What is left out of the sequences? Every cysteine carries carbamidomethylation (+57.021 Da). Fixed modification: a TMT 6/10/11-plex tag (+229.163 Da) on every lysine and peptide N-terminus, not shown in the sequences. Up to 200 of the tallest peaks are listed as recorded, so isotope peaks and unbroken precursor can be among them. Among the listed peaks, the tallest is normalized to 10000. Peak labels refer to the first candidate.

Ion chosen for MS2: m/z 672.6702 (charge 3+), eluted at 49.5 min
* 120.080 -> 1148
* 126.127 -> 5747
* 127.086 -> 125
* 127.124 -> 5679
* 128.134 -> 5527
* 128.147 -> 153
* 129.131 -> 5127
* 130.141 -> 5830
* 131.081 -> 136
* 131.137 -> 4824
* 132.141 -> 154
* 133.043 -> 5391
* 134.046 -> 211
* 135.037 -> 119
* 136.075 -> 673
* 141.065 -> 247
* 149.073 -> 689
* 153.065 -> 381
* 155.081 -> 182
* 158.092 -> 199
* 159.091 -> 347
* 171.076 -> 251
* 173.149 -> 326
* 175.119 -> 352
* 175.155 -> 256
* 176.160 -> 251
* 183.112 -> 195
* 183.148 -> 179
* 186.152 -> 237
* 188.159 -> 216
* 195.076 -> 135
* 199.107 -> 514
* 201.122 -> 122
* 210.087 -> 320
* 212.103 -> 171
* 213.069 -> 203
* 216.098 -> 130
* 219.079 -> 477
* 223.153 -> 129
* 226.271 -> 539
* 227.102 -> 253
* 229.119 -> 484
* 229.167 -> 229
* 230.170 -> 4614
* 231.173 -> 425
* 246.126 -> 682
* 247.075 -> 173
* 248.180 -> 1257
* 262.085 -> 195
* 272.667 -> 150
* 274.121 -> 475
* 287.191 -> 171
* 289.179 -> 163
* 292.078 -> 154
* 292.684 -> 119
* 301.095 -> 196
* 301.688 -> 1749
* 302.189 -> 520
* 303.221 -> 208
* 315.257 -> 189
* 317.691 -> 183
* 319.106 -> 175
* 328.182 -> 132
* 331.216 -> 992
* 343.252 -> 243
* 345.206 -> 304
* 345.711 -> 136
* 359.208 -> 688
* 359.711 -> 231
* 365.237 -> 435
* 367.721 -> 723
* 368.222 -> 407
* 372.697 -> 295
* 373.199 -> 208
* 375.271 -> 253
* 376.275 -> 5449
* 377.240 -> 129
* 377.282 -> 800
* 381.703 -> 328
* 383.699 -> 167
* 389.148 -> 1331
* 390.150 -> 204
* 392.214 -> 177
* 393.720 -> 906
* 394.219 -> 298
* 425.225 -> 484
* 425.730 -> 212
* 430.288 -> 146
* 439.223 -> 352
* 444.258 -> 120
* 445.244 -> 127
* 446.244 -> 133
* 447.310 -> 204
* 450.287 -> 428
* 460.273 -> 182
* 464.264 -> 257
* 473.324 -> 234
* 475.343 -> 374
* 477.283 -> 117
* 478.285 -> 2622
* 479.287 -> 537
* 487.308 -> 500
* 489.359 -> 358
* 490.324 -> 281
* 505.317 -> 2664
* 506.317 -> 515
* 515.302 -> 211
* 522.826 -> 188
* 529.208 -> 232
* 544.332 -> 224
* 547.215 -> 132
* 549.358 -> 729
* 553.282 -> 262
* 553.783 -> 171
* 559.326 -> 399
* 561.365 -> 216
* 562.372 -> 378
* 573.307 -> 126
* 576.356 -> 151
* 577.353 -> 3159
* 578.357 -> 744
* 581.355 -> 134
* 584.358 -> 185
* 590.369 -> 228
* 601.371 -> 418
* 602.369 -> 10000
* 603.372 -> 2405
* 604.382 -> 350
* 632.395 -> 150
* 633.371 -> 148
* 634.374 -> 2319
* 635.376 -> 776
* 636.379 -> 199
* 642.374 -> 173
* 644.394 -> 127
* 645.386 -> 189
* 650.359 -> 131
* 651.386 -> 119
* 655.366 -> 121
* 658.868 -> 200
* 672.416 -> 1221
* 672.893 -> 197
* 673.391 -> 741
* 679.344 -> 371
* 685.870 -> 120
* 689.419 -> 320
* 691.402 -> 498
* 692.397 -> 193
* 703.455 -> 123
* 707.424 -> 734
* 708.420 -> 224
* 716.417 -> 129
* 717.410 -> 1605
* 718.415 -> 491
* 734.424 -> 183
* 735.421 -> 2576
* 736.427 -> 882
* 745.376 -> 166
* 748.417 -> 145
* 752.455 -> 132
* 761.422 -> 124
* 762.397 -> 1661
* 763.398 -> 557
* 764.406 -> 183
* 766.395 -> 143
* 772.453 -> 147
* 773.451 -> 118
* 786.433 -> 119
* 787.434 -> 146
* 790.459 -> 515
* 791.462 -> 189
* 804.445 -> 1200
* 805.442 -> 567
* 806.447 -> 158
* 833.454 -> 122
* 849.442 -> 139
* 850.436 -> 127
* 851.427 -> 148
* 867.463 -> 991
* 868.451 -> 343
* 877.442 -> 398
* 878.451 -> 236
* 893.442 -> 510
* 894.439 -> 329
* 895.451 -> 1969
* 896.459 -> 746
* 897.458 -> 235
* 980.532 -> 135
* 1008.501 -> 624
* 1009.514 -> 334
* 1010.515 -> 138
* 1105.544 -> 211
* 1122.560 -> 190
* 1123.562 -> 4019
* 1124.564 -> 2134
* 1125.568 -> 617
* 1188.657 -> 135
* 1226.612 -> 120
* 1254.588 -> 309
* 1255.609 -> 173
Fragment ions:
  376.275 y1
  505.317 y2
  602.369 y3
  301.688 y3^2
  762.397 y4
  381.703 y4^2
  893.442 y5
  331.216 b1
  478.285 b2
  577.353 b3
  634.374 b4
  735.421 b5
  895.451 b6
  1123.562 b8
  487.308 y2-H2O
  584.358 y3-H2O
  292.684 y3-H2O^2
  745.376 y4-NH3
  372.697 y4-H2O^2
  460.273 b2-H2O
  717.410 b5-H2O
  877.442 b6-H2O
  1105.544 b8-H2O
  303.221 a1
  450.287 a2
  549.358 a3
  707.424 a5
  1008.501 parent^2
  199.107 int. PE-CO
  201.122 int. LD-CO
  219.079 int. DM-CO
  227.102 int. PE
  229.119 int. LD
  246.126 int. CL-CO
  247.075 int. DM
  262.085 int. TC
  274.121 int. CL
  292.078 int. MC
  301.095 int. GTC-H2O
  319.106 int. GTC
  389.148 int. CLD
  120.080 Imm-F
  133.043 Imm-C(cam)
  230.170 whole tag
  126.127 reporter ion
  127.124 reporter ion
  128.134 reporter ion
  129.131 reporter ion
  130.141 reporter ion
  131.137 reporter ion
  132.141 reporter ion M+1
  134.046 Imm-C(cam) M+1
  231.173 whole tag M+1
  302.189 y3^2 M+1
  373.199 y4-H2O^2 M+1
  390.150 int. CLD M+1
  479.287 b2 M+1
  506.317 y2 M+1
  578.357 b3 M+1
  603.372 y3 M+1
  635.376 b4 M+1
  636.379 b4 M+2
  718.415 b5-H2O M+1
  736.427 b5 M+1
  763.398 y4 M+1
  764.406 y4 M+2
  878.451 b6-H2O M+1
  894.439 y5 M+1
  896.459 b6 M+1
  897.458 b6 M+2
  1124.564 b8 M+1
  1125.568 b8 M+2
Possible sequences:
  TFVGTCLDMCPEK (high)
Explained intensity: 75% | Backbone bonds with an ion: 11 of 12 | From protein: Germinal-center associated nuclear protein (MCM3AP, O60318) | Residues: 632-644 | Taxon: Homo sapiens

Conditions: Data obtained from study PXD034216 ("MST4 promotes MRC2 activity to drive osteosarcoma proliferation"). The analysed material came from Homo sapiens. Conditions of this sample: strain: SaOS-2; material: osteosarcoma cells; tmt mix: MST4 overexpression and empty vector control, three replicates each. Protease: trypsin. Precursors were fragmented using HCD; instrument: Orbitrap Fusion.